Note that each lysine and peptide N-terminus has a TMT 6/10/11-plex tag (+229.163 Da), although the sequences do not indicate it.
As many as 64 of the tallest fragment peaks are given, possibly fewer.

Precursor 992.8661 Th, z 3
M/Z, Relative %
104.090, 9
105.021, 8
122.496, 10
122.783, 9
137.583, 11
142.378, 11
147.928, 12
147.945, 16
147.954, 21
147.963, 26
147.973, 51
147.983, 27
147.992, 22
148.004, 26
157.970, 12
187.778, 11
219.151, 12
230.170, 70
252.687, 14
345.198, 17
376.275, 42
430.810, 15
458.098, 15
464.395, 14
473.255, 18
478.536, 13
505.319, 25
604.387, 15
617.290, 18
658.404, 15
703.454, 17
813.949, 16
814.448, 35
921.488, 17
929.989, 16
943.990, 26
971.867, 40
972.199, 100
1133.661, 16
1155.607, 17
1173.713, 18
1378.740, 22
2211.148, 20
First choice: DQSALAKPNQDEELM(ox)EVVEK
Probability correct: 90%
Mods: oxidation on M15; Precursor mass error: +1.2 ppm; Cleavages seen: 7 of 19; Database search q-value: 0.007; Source protein: Serine/arginine repetitive matrix 2 (SRRM2, A0A8C0T621); Protein positions: 1217-1236; Protein's organism: Canis lupus
Assigned peaks: 230.170: tag ion; 345.198: b1; 376.275: y1; 473.255: b2; 505.319: y2; 604.387: y3; 703.454: y4; 813.949: b11 2+

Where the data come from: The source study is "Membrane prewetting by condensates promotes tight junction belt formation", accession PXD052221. Sample origin: Canis lupus familiaris. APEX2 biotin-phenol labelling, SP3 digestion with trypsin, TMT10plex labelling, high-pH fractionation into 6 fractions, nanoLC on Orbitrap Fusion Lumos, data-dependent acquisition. Conditions of this sample: strain: MDCK-II. Protease for the digest: trypsin. Recorded on Orbitrap Fusion Lumos.